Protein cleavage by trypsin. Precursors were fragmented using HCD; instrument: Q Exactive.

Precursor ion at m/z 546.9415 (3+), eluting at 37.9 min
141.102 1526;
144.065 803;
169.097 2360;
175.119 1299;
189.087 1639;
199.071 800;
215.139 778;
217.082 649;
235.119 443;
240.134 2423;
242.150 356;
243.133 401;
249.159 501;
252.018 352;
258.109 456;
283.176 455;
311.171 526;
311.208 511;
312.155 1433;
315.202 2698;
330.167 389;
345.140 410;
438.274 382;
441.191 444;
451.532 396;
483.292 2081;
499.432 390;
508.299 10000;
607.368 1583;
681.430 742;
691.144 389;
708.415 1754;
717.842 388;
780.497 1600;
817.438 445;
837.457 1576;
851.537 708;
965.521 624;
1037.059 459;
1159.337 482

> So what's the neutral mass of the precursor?
Mass (neutral) 1637.803 Da, computed as (m/z − 1.00728) × 3.

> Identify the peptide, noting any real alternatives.
DTLEGASQETVPHVR
Reliability: 0.99
Also possible: none in contention

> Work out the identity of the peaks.
y4 at 508.299 | y6 at 708.415 | a2 at 189.087 | y5 at 607.368 | y7 at 837.457 | b3-H2O at 312.155 | y1 at 175.119 | b2-H2O at 199.071 | internal TL at 215.139 | b2 at 217.082 | y8 at 965.521 | internal QE at 258.109 | internal PH at 235.119 | internal SQE at 345.140 | internal LE at 243.133 | b3 at 330.167

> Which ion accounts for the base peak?
The peak at m/z 508.299 is assigned to y4, which represents the last 4 residues (PHVR), charge 1+.

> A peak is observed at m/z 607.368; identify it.
The peak at m/z 607.368 comes from y5, that is, the last 5 residues (VPHVR), charge 1+.

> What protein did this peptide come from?
Zinc ribbon-containing protein (THSYN_22035, A0A2K8UCT9), residues 30 to 44.

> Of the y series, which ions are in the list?
y1, y4, y5, y6, y7 and y8.